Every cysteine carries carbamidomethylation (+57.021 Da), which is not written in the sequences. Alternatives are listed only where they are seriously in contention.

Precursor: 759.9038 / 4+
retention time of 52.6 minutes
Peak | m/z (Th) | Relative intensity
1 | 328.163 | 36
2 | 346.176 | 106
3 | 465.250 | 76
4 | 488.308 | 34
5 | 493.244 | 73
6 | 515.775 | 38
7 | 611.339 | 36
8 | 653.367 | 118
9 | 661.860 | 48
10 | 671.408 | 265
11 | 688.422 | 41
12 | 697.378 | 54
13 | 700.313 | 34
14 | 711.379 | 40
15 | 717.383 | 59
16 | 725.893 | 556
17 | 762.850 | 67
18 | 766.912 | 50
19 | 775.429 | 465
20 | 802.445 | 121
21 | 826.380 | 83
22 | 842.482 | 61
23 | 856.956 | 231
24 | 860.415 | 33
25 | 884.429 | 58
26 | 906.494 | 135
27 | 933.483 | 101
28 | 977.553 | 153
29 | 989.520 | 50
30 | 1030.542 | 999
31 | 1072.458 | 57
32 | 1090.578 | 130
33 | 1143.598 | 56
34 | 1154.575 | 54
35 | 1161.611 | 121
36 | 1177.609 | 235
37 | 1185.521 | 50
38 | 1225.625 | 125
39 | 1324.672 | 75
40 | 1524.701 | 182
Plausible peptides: {"RGDKPVPINPFTAGVYVATM[Oxidation]M[Oxidation]ATVEVLK": "90%"}
Mods: oxidation on M20 and oxidation on M21
Precursor mass error: +1.2 ppm
Explained intensity: 77%
Backbone bonds with an ion: 13 of 27
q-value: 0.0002
Assigned peaks:
y4	488.31
y6 +TV	688.42
y8 +M[Oxidation]A	906.49
y10 +TM[Oxidation]	1154.58
y11 +A	1225.63
y12 +V	1324.67
y19++	1030.54
b6	653.37
b9 +PIN	977.55
b11++ +PF	611.34
b12++ +T	661.86
b13++ +A	697.38
b13+++	465.25
b14++ +G	725.89
b15++ +V	775.43
b16++ +Y	856.96
y6-NH3	671.41
y10-CH4SO	1090.58
y11-CH4SO	1161.61
b14-NH3++	717.38
b15-NH3++	766.91
b18-NH3++	933.48
PFT-H2O internal	328.16
PFT internal	346.18

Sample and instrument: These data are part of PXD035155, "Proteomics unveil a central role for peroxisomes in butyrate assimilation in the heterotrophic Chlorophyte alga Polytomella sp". Sampled organism(s): Polytomella sp. SAG 198.80. Experimental condition: strain: SAG 198.80; material: cells; medium: HBP medium with butyrate (1 gC/L); time: exponential growth phase. Proteolysis: trypsin. Note that the instrument was Q Exactive HF.